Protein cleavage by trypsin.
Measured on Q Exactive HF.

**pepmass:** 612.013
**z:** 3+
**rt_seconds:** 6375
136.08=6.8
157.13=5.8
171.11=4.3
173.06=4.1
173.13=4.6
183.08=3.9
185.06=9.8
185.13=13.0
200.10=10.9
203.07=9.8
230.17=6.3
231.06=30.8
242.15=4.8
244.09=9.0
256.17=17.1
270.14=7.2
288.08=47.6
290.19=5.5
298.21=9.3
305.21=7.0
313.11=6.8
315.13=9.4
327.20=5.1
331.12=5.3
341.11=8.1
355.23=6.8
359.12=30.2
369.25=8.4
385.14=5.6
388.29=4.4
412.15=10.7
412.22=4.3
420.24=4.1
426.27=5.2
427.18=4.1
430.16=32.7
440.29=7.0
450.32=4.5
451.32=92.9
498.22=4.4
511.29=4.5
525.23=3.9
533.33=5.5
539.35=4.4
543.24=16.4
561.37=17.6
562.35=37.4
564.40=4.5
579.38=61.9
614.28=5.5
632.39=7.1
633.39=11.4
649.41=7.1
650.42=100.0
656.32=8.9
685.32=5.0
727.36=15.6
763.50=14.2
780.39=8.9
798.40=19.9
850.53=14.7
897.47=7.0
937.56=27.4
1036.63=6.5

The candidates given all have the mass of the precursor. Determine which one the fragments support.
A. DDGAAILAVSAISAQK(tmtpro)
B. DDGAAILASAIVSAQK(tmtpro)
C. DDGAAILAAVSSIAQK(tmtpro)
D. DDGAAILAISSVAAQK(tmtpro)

C fits best. b and y ions matched to peaks: 12 for A, 11 for B, 17 for C and 11 for D.

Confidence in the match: 0.99
Peak annotations: 157.13 is internal AI-CO, 171.11 is internal AV, 173.06 is internal DG, 185.13 is internal AI, 200.10 is internal AQ, 203.07 is a(2), 231.06 is b(2), 242.15 is internal AAV, 244.09 is internal DGA, 256.17 is internal AAI, 288.08 is b(3), 290.19 is y(2)^2, 298.21 is internal AIL, 305.21 is tag ion, 315.13 is internal DGAA, 331.12 is a(4), 341.11 is b(4)-H2O, 355.23 is internal LAAV, 359.12 is b(4), 369.25 is internal AAIL, 412.15 is b(5)-H2O, 430.16 is b(5), 451.32 is y(1), 525.23 is b(6)-H2O, 543.24 is b(6), 561.37 is y(2)-H2O, 562.35 is y(2)-NH3, 579.38 is y(2), 633.39 is y(3)-NH3, 650.42 is y(3), 656.32 is b(7), 727.36 is b(8), 763.50 is y(4), 780.39 is b(9)-H2O, 798.40 is b(9), 850.53 is y(5), 897.47 is b(10), 937.56 is y(6), 1036.63 is y(7)